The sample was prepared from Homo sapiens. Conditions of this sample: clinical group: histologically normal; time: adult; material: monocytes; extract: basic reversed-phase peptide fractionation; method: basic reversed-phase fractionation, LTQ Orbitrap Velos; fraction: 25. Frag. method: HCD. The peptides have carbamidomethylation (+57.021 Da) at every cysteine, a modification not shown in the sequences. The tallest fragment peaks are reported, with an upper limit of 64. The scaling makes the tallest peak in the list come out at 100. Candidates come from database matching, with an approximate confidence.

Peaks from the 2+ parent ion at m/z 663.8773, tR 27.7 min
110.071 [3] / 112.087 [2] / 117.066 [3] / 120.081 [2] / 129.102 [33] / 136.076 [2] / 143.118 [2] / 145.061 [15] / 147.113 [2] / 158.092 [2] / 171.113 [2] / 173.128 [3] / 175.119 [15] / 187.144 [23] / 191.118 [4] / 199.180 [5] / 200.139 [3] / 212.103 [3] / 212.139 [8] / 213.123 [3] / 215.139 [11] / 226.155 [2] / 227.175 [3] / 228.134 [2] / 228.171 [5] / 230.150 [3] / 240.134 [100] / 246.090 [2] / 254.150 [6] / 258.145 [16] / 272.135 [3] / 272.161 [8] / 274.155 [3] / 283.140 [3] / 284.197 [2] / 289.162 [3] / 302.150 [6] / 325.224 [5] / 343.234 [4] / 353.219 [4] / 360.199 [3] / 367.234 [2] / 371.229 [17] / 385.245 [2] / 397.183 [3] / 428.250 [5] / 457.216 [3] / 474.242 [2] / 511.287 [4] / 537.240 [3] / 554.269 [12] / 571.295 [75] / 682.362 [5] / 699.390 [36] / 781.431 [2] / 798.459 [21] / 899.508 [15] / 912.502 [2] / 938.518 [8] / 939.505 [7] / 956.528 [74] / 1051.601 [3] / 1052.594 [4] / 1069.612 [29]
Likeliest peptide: (+43.01)-TILGTVKPNANR
Confidence in the match: 0.99
Elemental formula: C56H99N19O18
Theoretical neutral mass: 1325.7415 Da
Precursor error: -1.1 ppm
Share of listed intensity explained: 83%
Residues whose order the peaks leave open: none
What each peak is:
112.087 → immonium R-NH3
117.066 → a1
143.118 → int LG-CO
145.061 → b1
158.092 → y1-NH3
171.113 → int LG
175.119 → y1
199.180 → int IL-CO
212.103 → int PN
226.155 → int KP
227.175 → int IL
228.171 → int VK
230.150 → a2
240.134 → b2-H2O
254.150 → int LGT-H2O
258.145 → b2
272.135 → y2-NH3
272.161 → int LGT
283.140 → int PNA
284.197 → int ILG
289.162 → y2
325.224 → int VKP
343.234 → a3
353.219 → b3-H2O
360.199 → y3
371.229 → b3
385.245 → int ILGT
397.183 → int PNAN
428.250 → b4
457.216 → y4-NH3
474.242 → y4
511.287 → b5-H2O
554.269 → y5-NH3
571.295 → y5
682.362 → y6-NH3
699.390 → y6
781.431 → y7-NH3
798.459 → y7
899.508 → y8
938.518 → y9-H2O
939.505 → y9-NH3
956.528 → y9
1051.601 → y10-H2O
1052.594 → y10-NH3
1069.612 → y10